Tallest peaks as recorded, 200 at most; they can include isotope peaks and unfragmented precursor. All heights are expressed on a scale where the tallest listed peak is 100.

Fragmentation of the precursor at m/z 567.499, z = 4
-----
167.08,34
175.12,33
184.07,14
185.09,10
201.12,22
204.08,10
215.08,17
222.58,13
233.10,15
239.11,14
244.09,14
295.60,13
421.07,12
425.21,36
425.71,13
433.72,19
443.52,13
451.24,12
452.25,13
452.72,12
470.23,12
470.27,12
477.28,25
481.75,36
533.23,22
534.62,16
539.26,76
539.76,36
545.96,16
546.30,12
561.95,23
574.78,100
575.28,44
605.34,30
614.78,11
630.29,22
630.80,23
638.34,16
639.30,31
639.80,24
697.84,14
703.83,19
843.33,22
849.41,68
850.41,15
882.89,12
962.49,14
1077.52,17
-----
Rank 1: EMDKNENEEADLDEQSSKR, 99%
Modified residues: none | Chemical formula: C88H143N27O41S | Monoisotopic mass: 2265.9655 Da | Share of listed intensity explained: 64% | Bonds covered: 9 of 18 | Protein: Protein phosphatase 1 regulatory subunit 12B (PPP1R12B, O60237) | Protein positions: 774-792 | Taxon: Homo sapiens | Stretches of unproven order: E1-N7, D13-E14, S16-K18
Peak identities: 574.78 y10(2+) | 539.26 y9(2+) | 849.41 y7 | 575.28 y10(2+)+i | 425.21 y7(2+) | 481.75 y8(2+) | 539.76 y9(2+)+i | 175.12 y1 | 639.30 y11(2+) | 605.34 y5 | 477.28 y4 | 639.80 y11(2+)+i | 630.80 y11-18(2+)+i | 630.29 y11-18(2+) | 843.33 b7-18 | 703.83 y12(2+) | 1077.52 y9 | 850.41 y7+i | 233.10 a2 | 244.09 int(NE) | 962.49 y8 | 425.71 y7(2+)+i

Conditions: This sample is of Homo sapiens origin. The sample: material: gel band of OGT protein; extract: SDS-PAGE in-gel trypsin digest. Protease: trypsin. The instrument in this experiment was Orbitrap Fusion Lumos; ions were fragmented by HCD.